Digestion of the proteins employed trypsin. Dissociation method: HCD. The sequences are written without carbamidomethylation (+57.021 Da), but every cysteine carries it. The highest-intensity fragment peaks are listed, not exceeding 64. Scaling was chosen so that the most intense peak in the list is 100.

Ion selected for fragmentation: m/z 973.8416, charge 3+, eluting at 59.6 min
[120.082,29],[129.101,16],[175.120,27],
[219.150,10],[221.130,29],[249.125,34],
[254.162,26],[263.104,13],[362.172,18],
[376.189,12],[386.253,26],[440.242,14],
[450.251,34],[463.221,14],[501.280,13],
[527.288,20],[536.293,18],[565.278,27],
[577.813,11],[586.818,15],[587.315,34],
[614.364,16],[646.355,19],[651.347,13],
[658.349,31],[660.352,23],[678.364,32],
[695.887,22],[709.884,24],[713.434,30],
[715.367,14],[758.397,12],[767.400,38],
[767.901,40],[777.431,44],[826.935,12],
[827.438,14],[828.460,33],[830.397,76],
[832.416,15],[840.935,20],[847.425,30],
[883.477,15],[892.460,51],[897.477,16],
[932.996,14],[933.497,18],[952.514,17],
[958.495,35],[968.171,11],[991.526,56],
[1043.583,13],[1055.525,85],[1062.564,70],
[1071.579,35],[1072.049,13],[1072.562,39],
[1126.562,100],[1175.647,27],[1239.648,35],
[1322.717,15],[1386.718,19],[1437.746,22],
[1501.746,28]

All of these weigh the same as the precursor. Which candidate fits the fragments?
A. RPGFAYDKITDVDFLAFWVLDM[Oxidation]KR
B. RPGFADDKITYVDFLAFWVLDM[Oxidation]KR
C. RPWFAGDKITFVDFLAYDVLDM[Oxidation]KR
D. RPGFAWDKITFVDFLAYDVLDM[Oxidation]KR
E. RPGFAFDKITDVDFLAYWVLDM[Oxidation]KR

C fits best. Matches (b and y ions) = 7 for A, 7 for B, 28 for C, 25 for D and 9 for E.

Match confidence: very high, 99%
Fragment assignments: y9 at 1126.562 | y8 at 1055.525 | b7 at 830.397 | y9-CH4SO at 1062.564 | y8-CH4SO at 991.526 | y7 at 892.460 | y6 at 777.431 | b13 2+ iso1 at 767.901 | b13 2+ at 767.400 | b9 at 1071.579 | y10 at 1239.648 | b8 at 958.495 | internal TF at 249.125 | y3 at 450.251 | b4 at 587.315 | y7-CH4SO at 828.460 | y5 at 678.364 | b5 at 658.349 | y6-CH4SO at 713.434 | Imm-F at 120.082 | internal TF-CO at 221.130 | y12 at 1501.746 | y10-CH4SO at 1175.647 | y1 at 175.120 | y4 at 565.278 | b2 at 254.162 | y3-CH4SO at 386.253 | b12 2+ at 709.884 | b11 2+ at 660.352 | y12-CH4SO at 1437.746 | b9-H2O 2+ at 527.288 | b14 2+ at 840.935 | y11 at 1386.718 | b16 2+ iso1 at 933.497 | b9 2+ at 536.293 | internal FVD at 362.172 | b15 2+ at 897.477 | y5-CH4SO at 614.364 | b14-NH3 2+ at 832.416 | y11-CH4SO at 1322.717 | b10 2+ at 586.818 | b16 2+ at 932.996 | b3 at 440.242 | b6 at 715.367 | internal TFVD at 463.221 | b11-H2O 2+ at 651.347 | a9 at 1043.583 | y4-CH4SO at 501.280 | b18 2+ at 1072.049 | internal DF at 263.104 | internal DFL at 376.189 | b13-H2O 2+ at 758.397 | precursor-NH3 3+ at 968.171 | b10-H2O 2+ at 577.813